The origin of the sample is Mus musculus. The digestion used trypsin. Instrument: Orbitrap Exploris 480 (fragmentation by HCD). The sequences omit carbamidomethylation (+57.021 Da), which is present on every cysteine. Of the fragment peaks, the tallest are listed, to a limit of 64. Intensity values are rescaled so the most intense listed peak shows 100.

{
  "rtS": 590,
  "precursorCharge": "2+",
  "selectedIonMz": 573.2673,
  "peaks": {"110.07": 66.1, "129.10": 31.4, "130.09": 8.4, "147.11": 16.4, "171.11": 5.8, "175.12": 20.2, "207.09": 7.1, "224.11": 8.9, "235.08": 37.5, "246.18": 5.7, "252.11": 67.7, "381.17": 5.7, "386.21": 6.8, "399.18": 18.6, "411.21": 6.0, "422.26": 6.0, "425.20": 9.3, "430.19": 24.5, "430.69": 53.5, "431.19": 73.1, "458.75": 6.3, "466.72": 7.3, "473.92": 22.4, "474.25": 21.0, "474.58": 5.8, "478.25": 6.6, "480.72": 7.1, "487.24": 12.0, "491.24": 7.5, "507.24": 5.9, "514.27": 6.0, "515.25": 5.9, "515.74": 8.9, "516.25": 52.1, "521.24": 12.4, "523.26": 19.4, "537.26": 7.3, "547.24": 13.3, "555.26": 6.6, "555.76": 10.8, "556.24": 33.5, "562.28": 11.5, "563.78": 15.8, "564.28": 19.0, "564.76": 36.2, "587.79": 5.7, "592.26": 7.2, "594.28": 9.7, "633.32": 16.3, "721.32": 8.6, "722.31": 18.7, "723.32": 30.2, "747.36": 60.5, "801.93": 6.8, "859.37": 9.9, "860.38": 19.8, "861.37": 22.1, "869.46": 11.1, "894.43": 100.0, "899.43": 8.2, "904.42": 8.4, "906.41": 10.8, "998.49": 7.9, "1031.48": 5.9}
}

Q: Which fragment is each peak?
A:
894.43 → y8
252.11 → b2
110.07 → H immonium
747.36 → y7
516.25 → y9 2+
235.08 → b2-NH3
564.76 → prec-NH3 2+
175.12 → y1
399.18 → b3
633.32 → y6
562.28 → y5
224.11 → a2
491.24 → y4
1031.48 → y9
381.17 → b3-H2O

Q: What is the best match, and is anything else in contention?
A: NHFNAACGVR (confidence 0.99)